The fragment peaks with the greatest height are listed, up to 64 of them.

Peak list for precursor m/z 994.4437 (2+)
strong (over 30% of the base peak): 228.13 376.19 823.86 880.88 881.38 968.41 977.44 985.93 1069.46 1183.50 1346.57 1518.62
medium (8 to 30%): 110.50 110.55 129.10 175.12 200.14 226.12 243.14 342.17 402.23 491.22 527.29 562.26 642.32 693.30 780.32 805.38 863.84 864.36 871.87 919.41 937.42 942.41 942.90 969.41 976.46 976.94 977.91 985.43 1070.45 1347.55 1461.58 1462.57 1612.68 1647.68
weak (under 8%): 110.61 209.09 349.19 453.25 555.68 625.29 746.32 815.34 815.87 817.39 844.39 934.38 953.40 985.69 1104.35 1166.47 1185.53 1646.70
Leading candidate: NLNKGDYNTSTSMADSNR
Probability: 99%
Competing matches: none
Modified residues: none | Elemental formula: C78H126N26O33S | Theoretical neutral mass: 1986.8701 Da | Precursor mass error: +1.4 ppm | Share of listed intensity explained: 73% | Bonds covered: 16 of 17 | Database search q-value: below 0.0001 | Source protein: Peptidase S9B dipeptidylpeptidase IV domain protein (Celly_3205, F0REK7) | Protein positions: 503-520 | Residues whose order the peaks leave open: S16-N17
Peak assignments: 175.12 y_1 +R; 376.19 y_3 +SN; 491.22 y_4 +D; 562.26 y_5 +A; 693.30 y_6 +M; 780.32 y_7 +S; 881.38 y_8 +T; 968.41 y_9 +S; 1069.46 y_10 +T; 1183.50 y_11 +N; 1346.57 y_12 +Y; 1461.58 y_13 +D; 1518.62 y_14 +G; 1646.70 y_15 +K; 823.86 y_15++; 880.88 y_16++ +N; 937.42 y_17++ +L; 228.13 b_2 +NL; 342.17 b_3 +N; 527.29 b_5 +KG; 642.32 b_6 +D; 805.38 b_7 +Y; 919.41 b_8 +N; 1612.68 b_15; 864.36 y_8-NH3; 1166.47 y_11-NH3; 815.34 y_15-NH3++; 871.87 y_16-H2O++; 453.25 b_4-NH3; 625.29 b_6-NH3; 200.14 a_2; 985.43 parent-H2O++; 985.93 parent-NH3++; 243.14 int. NK; 1462.57 y_13 isotope

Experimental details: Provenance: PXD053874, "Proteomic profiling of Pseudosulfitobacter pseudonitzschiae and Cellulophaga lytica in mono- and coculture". Organisms in this study: Cellulophaga lytica and Pseudosulfitobacter pseudonitzschiae. Sample details: material: cells from agar colonies; medium: RMAR agar (1.2% agar). The sample was digested using trypsin. Mass spectrometer Orbitrap Exploris 480, fragmentation HCD.